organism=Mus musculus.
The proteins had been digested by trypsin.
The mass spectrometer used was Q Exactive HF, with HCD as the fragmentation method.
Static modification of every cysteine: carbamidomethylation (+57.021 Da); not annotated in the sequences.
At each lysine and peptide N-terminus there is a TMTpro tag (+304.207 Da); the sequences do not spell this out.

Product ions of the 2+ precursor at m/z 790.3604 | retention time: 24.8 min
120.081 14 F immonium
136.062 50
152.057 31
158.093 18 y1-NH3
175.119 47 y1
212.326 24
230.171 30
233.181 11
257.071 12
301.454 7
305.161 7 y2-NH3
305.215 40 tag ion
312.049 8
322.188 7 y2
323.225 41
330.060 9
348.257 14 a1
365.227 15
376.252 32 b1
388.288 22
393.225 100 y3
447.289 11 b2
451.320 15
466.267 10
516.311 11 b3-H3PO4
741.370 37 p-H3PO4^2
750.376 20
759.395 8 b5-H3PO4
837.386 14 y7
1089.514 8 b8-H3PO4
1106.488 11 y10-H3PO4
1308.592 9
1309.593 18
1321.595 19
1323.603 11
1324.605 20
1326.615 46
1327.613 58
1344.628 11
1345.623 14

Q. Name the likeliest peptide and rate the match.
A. {"AAS[Phospho]ENSQDAFR": "99%"}

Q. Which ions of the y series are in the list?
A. y1, y2, y3 and y7.

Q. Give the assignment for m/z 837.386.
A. For m/z 837.386, the assignment is y7: the last 7 residues (NSQDAFR), charge 1+.